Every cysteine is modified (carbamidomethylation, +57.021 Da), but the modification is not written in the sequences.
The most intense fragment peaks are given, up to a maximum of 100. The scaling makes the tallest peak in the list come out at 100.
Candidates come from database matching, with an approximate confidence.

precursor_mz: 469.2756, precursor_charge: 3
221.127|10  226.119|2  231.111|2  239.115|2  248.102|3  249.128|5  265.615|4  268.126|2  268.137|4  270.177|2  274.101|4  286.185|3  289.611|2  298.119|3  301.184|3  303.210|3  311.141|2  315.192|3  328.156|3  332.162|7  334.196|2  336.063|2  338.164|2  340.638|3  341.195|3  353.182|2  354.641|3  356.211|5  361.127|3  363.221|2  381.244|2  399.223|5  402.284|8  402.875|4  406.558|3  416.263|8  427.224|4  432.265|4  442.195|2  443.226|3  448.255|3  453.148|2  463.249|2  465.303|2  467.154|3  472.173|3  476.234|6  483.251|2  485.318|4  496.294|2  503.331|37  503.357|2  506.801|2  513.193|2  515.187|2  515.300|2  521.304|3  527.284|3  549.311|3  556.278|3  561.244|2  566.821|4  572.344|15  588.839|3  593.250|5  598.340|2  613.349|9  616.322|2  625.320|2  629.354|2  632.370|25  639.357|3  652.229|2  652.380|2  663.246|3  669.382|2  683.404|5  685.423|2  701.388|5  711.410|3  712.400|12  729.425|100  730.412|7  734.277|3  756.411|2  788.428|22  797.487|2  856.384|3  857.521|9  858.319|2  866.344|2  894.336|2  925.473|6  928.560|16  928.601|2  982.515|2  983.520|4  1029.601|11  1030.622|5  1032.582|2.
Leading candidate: KTFTAKPETVKR
P(correct): 99%
Modified residues: none; Calculated monoisotopic mass: 1404.8089 Da; Precursor mass error: -2.8 ppm; Intensity explained: 47%; Cleavages seen: 10 of 11; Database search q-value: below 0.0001; Residues the ladder does not order: K11-R12
Labelled peaks:
* 729.425 = y6
* 503.331 = y4
* 632.370 = y5
* 928.560 = y8
* 712.400 = y6-NH3
* 1029.601 = y9
* 857.521 = y7
* 402.284 = y3
* 356.211 = y6-H2O(2+)
* 485.318 = y4-H2O
* 286.185 = y2-NH3
* 549.311 = b5
* 711.410 = y6-H2O
* 303.210 = y2
* 588.839 = y10(2+)
* 448.255 = internal FTAK
* 639.357 = y11(2+)
* 521.304 = a5
* 506.801 = y9-NH3(2+)
* 515.300 = y9(2+)

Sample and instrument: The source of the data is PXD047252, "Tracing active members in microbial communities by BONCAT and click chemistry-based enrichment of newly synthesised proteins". Species listed for the study: Saccharomyces cerevisiae and Escherichia coli str. K-12 substr. W3110. Recorded for this sample: extract: newly synthesised protein eluate (amino acid-blocked streptavidin beads). The sample was digested using trypsin. Acquisition was done on Bruker Daltonics timsTOF series.